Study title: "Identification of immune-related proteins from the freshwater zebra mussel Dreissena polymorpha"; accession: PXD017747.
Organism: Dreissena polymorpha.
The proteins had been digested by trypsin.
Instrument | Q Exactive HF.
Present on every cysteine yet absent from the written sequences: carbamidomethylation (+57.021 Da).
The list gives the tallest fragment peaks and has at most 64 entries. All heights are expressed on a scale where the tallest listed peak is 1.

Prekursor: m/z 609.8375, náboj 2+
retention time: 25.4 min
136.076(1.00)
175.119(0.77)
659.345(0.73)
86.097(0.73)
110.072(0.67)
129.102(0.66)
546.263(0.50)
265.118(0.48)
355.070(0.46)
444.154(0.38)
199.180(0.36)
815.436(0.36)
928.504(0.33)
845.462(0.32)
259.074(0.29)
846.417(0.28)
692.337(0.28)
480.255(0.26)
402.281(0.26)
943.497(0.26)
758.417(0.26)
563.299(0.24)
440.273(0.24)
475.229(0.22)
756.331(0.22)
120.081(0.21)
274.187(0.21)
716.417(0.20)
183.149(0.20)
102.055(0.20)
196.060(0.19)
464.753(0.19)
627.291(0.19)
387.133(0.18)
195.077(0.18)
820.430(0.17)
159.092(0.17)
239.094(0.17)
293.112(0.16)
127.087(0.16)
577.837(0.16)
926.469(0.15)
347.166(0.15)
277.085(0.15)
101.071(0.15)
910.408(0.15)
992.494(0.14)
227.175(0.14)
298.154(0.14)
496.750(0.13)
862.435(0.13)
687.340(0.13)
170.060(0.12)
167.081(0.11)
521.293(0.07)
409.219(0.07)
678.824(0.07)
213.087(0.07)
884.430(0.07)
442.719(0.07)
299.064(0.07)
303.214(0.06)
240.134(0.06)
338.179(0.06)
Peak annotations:
- imm L/I, 86.097
- imm E, 102.055
- imm H, 110.072
- imm Y, 136.076
- y1, 175.119
- a2, 199.180
- b2, 227.175
- y2, 303.214
- y3, 440.273
- y7-CH4SO²⁺, 464.753
- y7²⁺, 496.750
- precursor-CH4SO²⁺, 577.837
- y5, 716.417
- y6, 845.462
- y7-CH4SO, 928.504
- y7, 992.494
Likeliest peptide: ILM[+15.9949]EYIHKR
Confidence: 99%
Chemical formula: C55H91N15O14S; Calculated mass: 1217.6591 Da; Error: +1.1 ppm; Matched intensity: 35%; Bonds covered: 6 of 8; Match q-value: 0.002; Source protein: Ribosomal protein L19 (DPMN_022613, A0A9D4NQE4); Location: 137-145; Protein's organism: Dreissena polymorpha; Stretches of unproven order: Y5-I6